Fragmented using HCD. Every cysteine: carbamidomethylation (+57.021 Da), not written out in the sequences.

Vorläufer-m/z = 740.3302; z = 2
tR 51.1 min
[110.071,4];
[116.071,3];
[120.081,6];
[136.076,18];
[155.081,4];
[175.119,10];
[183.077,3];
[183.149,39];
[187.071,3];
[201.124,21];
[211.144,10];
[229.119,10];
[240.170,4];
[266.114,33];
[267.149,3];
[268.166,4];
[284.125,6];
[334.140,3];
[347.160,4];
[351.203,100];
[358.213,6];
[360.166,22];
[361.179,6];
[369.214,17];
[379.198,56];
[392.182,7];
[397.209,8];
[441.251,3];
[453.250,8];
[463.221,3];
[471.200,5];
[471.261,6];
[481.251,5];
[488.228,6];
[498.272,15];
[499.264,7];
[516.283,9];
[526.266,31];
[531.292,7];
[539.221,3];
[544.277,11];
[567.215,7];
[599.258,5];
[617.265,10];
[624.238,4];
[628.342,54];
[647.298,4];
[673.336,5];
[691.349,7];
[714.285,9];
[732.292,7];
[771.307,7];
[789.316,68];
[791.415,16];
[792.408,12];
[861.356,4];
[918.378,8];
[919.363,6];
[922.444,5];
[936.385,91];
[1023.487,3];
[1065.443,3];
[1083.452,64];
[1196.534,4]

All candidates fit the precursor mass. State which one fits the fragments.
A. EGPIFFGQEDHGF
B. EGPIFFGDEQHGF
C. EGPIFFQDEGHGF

B
The matched b and y ions number 12 for A, 14 for B and 11 for C.

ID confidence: 99%
Peak labels:
  110.071 immonium H
  120.081 immonium F
  155.081 internal GP
  183.149 internal PI-CO
  187.071 b2
  211.144 internal PI
  266.114 b3-H2O
  268.166 internal GPI
  284.125 b3
  358.213 internal PIF
  360.166 y3
  369.214 a4
  379.198 b4-H2O
  397.209 b4
  471.200 y4-NH3
  488.228 y4
  516.283 a5
  526.266 b5-H2O
  544.277 b5
  599.258 y5-H2O
  617.265 y5
  647.298 y11^2+
  673.336 b6-H2O
  691.349 b6
  714.285 y6-H2O
  732.292 y6
  771.307 y7-H2O
  789.316 y7
  918.378 y8-H2O
  919.363 y8-NH3
  936.385 y8
  1065.443 y9-H2O
  1083.452 y9
  1196.534 y10